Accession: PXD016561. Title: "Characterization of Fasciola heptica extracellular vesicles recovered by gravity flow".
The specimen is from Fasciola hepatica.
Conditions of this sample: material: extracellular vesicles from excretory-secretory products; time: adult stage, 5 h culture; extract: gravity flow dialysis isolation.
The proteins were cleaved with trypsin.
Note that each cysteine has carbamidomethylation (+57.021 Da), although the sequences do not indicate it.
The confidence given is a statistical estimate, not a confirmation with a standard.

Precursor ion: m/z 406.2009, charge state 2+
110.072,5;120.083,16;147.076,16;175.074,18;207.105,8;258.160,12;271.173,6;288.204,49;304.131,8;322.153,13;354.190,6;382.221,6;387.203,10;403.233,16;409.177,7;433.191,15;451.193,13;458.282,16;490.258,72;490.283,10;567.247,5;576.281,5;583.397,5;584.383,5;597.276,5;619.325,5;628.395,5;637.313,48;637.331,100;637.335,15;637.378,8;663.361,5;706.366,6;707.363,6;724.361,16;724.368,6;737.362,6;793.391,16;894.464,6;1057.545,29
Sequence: SSFSDLR
Match confidence: almost certain
Modifications: none | Chemical formula: C34H54N10O13 | Backbone bonds with an ion: 5 of 6 | Protein's organism: Fasciola hepatica
Ions assigned:
imm F	120.083
a2	147.076
b2	175.074
y2-NH3	271.173
y2	288.204
b3-H2O	304.131
y3	403.233
b4	409.177
y4	490.258
y5-H2O	619.325
y5	637.331
y6	724.361